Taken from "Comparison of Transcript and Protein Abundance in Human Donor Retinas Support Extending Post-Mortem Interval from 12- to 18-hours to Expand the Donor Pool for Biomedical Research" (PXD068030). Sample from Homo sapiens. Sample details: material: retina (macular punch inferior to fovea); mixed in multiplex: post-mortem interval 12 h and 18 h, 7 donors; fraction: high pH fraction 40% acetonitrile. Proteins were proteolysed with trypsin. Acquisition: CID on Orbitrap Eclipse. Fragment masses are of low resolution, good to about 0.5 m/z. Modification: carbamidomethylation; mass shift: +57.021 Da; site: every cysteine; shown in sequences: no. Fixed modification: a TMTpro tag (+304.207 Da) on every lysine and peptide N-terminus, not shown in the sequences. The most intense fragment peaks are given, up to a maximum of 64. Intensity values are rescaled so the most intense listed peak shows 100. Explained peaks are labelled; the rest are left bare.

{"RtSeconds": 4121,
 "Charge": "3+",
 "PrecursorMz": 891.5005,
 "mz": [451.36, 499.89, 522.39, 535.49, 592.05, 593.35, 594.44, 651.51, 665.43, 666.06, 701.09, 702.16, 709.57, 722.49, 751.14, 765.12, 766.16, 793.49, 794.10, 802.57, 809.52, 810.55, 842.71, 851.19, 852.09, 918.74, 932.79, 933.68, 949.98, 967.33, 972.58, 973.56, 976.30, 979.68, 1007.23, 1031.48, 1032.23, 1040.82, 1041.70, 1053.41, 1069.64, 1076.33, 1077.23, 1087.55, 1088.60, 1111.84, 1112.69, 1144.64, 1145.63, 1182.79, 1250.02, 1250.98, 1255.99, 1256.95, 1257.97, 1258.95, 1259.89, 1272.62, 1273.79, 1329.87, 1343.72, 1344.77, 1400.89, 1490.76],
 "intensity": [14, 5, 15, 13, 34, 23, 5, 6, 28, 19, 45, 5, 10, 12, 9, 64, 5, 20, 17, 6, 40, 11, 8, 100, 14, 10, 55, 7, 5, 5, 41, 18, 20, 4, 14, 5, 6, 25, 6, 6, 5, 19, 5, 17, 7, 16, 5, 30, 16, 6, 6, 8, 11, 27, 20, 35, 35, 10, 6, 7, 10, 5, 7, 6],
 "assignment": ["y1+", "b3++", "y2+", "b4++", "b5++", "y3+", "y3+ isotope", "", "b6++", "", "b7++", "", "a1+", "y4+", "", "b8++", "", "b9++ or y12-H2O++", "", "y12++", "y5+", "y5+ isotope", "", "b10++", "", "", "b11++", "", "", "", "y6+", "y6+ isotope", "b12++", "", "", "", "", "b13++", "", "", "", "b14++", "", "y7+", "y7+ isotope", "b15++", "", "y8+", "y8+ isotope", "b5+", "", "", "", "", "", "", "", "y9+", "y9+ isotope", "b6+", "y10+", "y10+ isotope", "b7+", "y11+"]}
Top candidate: KFNALFAQGN[Deamidated]YSEAAK (high, 98%)
PTMs: deamidation on N10; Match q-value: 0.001; Protein's organism: Homo sapiens; Observed mass: 2671.480 Da; Residues the ladder does not order: K1-N3